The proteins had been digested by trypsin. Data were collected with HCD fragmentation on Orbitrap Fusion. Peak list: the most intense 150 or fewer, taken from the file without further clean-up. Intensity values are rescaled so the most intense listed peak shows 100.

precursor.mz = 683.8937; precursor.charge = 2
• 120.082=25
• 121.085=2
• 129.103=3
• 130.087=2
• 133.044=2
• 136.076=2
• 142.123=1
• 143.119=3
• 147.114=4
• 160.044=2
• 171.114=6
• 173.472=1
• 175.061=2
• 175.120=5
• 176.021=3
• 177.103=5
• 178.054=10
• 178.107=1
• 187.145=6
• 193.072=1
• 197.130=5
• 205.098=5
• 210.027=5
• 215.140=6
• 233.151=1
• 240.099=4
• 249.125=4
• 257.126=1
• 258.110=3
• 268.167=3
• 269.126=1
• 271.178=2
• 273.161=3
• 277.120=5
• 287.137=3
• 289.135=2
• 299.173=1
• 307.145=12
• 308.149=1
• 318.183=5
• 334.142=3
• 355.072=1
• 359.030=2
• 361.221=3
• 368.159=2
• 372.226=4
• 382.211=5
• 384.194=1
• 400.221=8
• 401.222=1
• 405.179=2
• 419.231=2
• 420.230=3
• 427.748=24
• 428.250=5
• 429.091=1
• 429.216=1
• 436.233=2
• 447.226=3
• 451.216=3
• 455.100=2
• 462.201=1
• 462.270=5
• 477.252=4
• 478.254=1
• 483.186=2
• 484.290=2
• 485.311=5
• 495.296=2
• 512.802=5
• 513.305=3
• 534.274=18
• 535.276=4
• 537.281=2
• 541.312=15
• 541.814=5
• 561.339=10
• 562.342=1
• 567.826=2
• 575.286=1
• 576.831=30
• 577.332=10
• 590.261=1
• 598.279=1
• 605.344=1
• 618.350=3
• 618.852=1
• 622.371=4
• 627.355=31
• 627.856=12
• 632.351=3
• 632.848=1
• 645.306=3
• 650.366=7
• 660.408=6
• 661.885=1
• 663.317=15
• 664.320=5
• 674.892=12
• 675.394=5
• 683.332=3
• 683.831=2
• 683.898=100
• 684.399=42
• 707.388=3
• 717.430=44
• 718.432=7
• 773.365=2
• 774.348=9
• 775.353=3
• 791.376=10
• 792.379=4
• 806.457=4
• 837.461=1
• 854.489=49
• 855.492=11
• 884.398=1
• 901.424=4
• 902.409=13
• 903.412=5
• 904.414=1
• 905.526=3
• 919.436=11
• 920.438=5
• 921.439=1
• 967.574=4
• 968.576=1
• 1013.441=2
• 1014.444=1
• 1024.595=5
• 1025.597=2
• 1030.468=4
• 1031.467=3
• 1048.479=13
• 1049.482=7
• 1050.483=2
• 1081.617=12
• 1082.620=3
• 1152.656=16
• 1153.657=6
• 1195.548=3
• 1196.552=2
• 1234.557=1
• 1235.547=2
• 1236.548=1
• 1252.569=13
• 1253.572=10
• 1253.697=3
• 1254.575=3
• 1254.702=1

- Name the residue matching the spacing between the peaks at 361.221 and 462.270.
  The spacing of 101.049 matches threonine (T), whose residue mass is 101.048.

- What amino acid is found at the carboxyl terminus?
  R = arginine.

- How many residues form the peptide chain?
  A total of 14 residues.

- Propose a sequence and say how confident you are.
  ITAGGIHGVVTSVR
Assignment confidence: 99%

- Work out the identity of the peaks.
  143.12 internal GI-28, 171.11 internal GI, 175.12 y1, 187.15 a2, 197.13 b2-18, 215.14 b2, 268.17 b3-18, 287.14 internal TAGG, 299.17 internal AGGI, 361.22 y3, 372.23 a5, 382.21 b5-18, 400.22 b5, 401.22 b5 isotope, 419.23 y8-17^2+, 427.75 y8^2+, 428.25 y8^2+ isotope, 462.27 y4, 484.29 y9^2+, 495.30 b6-18, 512.80 y10^2+, 513.31 y10^2+ isotope, 541.31 y11^2+, 541.81 y11^2+ isotope, 561.34 y5, 562.34 y5 isotope, 567.83 y12-18^2+, 576.83 y12^2+, 577.33 y12^2+ isotope, 618.35 y13-18^2+, 618.85 y13-18^2+ isotope, 622.37 a7, 627.36 y13^2+, 627.86 y13^2+ isotope, 632.35 b7-18, 650.37 b7, 660.41 y6, 674.89 precursor-18^2+, 675.39 precursor-18^2+ isotope, 683.90 precursor^2+, 684.40 precursor^2+ isotope, 707.39 b8, 717.43 y7, 718.43 y7 isotope, 806.46 b9, 837.46 y8-17, 854.49 y8, 855.49 y8 isotope, 905.53 b10, 967.57 y9, 968.58 y9 isotope, 1024.60 y10, 1025.60 y10 isotope, 1081.62 y11, 1082.62 y11 isotope, 1152.66 y12, 1153.66 y12 isotope, 1253.70 y13, 1254.70 y13 isotope

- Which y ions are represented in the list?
  y1, y3, y4, y5, y6, y7, y8, y9, y10, y11, y12 and y13.